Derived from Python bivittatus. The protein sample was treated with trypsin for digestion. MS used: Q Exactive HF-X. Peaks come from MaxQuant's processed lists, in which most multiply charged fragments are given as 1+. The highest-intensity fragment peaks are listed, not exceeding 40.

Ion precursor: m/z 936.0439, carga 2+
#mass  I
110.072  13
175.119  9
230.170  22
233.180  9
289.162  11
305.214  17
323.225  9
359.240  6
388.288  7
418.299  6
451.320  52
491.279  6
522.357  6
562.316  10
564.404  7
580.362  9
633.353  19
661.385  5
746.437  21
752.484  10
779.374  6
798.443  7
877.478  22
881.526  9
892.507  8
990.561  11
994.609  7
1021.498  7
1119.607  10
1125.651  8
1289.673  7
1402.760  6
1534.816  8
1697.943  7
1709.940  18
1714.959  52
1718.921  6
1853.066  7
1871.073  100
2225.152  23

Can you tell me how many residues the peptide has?
12 residues long.

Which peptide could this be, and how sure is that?
1) (+304.21)-GEAALMIESTIK(+304.21)	99%

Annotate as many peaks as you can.
305.214 (whole tag), 451.320 (y1), 491.279 (b2), 562.316 (b3), 564.404 (y2), 633.353 (b4), 746.437 (b5), 752.484 (y4), 877.478 (b6), 881.526 (y5), 990.561 (b7), 994.609 (y6), 1119.607 (b8), 1125.651 (y7), 1289.673 (b10-H2O), 1402.760 (b11-H2O), 1871.073 (precursor)

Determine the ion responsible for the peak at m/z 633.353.
The ion observed at m/z 633.353 is b4. It represents the first 4 residues (GEAA), charge 1+.

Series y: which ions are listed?
y1, y2, y4, y5, y6 and y7.

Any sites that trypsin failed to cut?
No missed sites.